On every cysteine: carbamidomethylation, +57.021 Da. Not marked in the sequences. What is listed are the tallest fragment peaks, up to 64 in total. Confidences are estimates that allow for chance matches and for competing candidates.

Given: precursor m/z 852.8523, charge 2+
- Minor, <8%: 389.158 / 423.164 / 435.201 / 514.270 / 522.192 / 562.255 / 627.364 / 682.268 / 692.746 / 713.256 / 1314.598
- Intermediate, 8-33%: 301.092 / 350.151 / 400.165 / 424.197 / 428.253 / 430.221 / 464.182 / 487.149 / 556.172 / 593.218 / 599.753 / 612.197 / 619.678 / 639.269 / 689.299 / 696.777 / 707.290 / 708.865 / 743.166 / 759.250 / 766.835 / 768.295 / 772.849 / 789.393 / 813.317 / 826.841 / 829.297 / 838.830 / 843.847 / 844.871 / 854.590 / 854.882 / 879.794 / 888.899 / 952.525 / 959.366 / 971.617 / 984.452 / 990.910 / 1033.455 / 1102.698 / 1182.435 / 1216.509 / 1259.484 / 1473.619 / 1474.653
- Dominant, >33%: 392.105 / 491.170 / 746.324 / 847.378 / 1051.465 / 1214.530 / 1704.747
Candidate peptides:
1. CACVYGFTGPQCER (0.99)
Molecular formula: C70H105N21O23S3; Error: +2.7 ppm; Bonds covered: 8 of 13; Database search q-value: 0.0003
Explained peaks: 689.299 (y5+), 746.324 (y6+ +G), 847.378 (y7+ +T), 424.197 (y7++), 1051.465 (y9+ +GF), 1214.530 (y10+ +Y), 1473.619 (y12+ +CV), 772.849 (y13++ +A), 392.105 (b3+ +CAC), 491.170 (b4+ +V), 959.366 (b8+), 1033.455 (y9-H2O+), 843.847 (prec-H2O++)

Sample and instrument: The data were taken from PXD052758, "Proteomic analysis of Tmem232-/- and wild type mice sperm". This one is from Mus musculus. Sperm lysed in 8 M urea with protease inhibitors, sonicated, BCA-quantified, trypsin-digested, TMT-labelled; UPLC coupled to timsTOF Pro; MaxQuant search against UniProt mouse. Sample conditions: material: sperm from caudal epididymis; time: 8 weeks old; multiplexed genotypes: Tmem232 knockout and wild type. Proteolytic enzyme: trypsin. The instrument used was timsTOF Pro. Fragments with a clear isotope pattern were recalculated as singly charged ions.